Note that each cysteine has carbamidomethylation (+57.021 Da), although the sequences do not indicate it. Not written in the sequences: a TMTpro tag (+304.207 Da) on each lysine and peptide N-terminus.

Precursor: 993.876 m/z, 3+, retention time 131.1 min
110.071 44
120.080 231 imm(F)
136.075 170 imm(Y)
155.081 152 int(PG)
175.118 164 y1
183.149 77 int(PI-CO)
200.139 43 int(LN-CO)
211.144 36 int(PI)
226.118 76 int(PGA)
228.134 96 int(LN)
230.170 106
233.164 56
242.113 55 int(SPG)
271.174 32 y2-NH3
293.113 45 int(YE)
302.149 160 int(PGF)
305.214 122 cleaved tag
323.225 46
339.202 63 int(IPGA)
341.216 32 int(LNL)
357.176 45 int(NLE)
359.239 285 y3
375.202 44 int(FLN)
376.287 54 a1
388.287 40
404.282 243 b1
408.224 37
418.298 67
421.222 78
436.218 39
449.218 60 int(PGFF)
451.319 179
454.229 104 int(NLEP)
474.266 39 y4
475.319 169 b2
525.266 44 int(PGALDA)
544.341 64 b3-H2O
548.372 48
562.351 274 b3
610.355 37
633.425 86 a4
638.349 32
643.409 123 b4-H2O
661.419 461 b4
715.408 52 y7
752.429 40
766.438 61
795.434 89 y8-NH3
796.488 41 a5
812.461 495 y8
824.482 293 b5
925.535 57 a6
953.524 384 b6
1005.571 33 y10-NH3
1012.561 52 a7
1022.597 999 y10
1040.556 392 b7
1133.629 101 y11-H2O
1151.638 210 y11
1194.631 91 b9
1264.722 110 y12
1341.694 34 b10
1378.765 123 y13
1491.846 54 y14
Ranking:
1) VASVYESPGFFLNLEPIPGALDALR	99%
Mods: only the fixed ones
Monoisotopic mass: 2978.6078 Da
Intensity explained: 89%
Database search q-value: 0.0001
Protein match: 5'(3')-deoxyribonucleotidase, cytosolic type (Nt5c, Q9JM14)
Location: 63-87

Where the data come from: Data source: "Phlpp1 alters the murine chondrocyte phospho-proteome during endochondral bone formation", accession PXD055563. Organism(s): Mus musculus. Experimental condition: material: chondrocytes; extract: total protein (unenriched); fraction: 12. The sample was digested using trypsin. Recorded on Orbitrap Fusion Lumos.